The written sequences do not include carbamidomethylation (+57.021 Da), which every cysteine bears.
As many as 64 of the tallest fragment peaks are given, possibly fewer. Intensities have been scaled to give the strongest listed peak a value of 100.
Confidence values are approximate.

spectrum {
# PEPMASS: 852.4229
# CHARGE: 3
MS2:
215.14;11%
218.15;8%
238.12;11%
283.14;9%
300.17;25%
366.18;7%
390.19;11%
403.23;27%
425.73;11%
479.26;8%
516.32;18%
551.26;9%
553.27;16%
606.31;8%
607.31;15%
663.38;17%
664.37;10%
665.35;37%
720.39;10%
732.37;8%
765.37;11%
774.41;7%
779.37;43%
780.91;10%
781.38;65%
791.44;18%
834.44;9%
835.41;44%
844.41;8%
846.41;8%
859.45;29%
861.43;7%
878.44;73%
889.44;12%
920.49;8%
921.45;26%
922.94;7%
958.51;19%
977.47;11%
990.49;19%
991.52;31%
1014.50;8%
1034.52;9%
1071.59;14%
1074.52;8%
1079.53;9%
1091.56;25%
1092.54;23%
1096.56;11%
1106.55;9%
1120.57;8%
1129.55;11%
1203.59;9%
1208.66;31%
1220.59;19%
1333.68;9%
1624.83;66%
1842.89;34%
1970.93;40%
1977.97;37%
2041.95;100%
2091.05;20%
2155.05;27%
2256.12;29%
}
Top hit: GAK(+43.01)TLAEGCPM(+15.99)TAHLVWQQIER 0.40
Measured neutral mass: 2554.247 Da
Marked peaks: b3-NH3 at 283.14; b3 at 300.17; precursor-H2O+++ at 846.41; y6 at 859.45; y15-CH4SO++ at 889.44; y15++ at 921.45; y7 at 958.51; y16-NH3++ at 977.47; y8 at 1071.59; y9 at 1208.66; y13 at 1624.83; y16 at 1970.93; y17-CH4SO at 1977.97; y17 at 2041.95; y18-CH4SO at 2091.05; y18 at 2155.05; y19 at 2256.12

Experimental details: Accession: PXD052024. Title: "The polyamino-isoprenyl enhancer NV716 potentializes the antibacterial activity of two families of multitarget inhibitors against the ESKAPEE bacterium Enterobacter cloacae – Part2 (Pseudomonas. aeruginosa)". The origin of the sample is Pseudomonas aeruginosa BWHPSA046. Recorded for this sample: strain: PAO1; material: total cell lysate; extract: streptavidin enrichment of desthiobiotin-clicked proteins. Digestion protease: trypsin. Mass spectrometer: Q Exactive Plus. Processing: isotope clusters collapsed and converted to charge 1; other peaks left as measured.